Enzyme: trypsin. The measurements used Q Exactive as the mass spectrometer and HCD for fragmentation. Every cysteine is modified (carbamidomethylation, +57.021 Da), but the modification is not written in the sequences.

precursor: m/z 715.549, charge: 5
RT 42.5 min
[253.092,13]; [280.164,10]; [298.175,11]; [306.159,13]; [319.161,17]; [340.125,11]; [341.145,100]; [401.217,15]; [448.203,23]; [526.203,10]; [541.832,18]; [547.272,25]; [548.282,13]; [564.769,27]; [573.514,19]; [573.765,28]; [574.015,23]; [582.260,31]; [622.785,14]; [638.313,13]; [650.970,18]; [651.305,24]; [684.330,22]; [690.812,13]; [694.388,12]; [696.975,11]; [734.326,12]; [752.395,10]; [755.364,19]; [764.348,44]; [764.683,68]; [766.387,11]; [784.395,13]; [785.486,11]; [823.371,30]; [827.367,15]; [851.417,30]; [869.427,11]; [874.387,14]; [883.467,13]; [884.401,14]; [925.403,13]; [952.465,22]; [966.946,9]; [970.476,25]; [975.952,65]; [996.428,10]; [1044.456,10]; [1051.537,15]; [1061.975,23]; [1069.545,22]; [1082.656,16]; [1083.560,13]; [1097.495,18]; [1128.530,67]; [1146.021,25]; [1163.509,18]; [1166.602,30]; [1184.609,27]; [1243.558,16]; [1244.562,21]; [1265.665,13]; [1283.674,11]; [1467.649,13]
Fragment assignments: 319.161 y3 | 448.203 y4 | 547.272 y5 | 684.330 y6 | 755.364 y7 | 884.401 y8 | 1128.530 y10 | 564.769 y10²⁺ | 1243.558 y11 | 690.812 y12²⁺ | 1467.649 y13 | 734.326 y13²⁺ | 827.367 y14²⁺ | 975.952 y17²⁺ | 650.970 y17³⁺ | 1061.975 y19²⁺ | 1097.495 y20²⁺ | 1146.021 y21²⁺ | 764.348 y21³⁺ | 401.217 b3 | 548.282 b4 | 1083.560 b9 | 1184.609 b10 | 1283.674 b11 | 966.946 y17-H2O²⁺ | 1166.602 b10-H2O | 1265.665 b11-H2O | 253.092 int. HD | 280.164 int. TVP-H2O | 298.175 int. TVP | 340.125 int. SHD | 341.145 int. PAGD | 526.203 int. WSHD | 651.305 y17³⁺ 13C | 764.683 y21³⁺ 13C | 1244.562 y11 13C
Rank 1: TLWFIGHLDTVPAGDPSLWSHDPFEAHVEDGK [98%]
Molecular formula: C165H233N41O49; Share of listed intensity explained: 65%; Bond coverage: 19 of 31; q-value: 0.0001; Source protein: Succinyl-diaminopimelate desuccinylase (COPRO5265_0246, B5Y767); Residues whose order the peaks leave open: T1-W3, I5-D9, G14-D15, P16-L18, P23-F24, D30-K32